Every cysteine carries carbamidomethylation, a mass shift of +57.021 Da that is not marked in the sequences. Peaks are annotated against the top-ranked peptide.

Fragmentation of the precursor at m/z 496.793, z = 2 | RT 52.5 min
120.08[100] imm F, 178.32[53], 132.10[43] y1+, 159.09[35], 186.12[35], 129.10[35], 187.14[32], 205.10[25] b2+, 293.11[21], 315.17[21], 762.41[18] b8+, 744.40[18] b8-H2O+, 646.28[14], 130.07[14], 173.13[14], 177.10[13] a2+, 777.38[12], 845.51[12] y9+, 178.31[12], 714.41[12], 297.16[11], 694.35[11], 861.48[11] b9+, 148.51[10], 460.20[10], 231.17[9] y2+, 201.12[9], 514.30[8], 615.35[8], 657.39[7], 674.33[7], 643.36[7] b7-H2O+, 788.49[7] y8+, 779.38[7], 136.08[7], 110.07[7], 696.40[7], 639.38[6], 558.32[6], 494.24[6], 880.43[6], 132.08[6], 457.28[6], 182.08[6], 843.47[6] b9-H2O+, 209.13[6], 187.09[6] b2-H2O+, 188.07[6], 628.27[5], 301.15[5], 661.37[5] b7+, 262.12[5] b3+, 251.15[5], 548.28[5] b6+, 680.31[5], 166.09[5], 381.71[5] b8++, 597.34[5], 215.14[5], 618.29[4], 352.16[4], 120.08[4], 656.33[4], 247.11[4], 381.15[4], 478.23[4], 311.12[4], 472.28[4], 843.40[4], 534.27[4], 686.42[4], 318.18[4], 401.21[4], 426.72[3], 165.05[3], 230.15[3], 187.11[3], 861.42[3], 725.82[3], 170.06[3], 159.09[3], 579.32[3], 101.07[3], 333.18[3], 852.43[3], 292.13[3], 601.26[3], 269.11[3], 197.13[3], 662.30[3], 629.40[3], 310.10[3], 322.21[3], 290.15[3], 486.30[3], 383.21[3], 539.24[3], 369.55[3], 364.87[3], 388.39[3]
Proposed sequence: FGGGTKLTVL (secure)
Modified residues: none; Molecular formula: C46H77N11O13; Calculated monoisotopic mass: 991.5702 Da; Bond coverage: 7 of 9; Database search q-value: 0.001; Measured neutral mass: 991.571 Da; Termini: one end was not made by the enzyme

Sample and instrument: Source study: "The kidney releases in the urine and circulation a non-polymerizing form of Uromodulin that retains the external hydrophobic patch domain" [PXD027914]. Origin (species): Homo sapiens. The sample: method: Orbitrap Fusion Lumos, chymotrypsin digest, EThcD. Enzyme used for proteolysis: chymotrypsin. How were the ions fragmented? By HCD.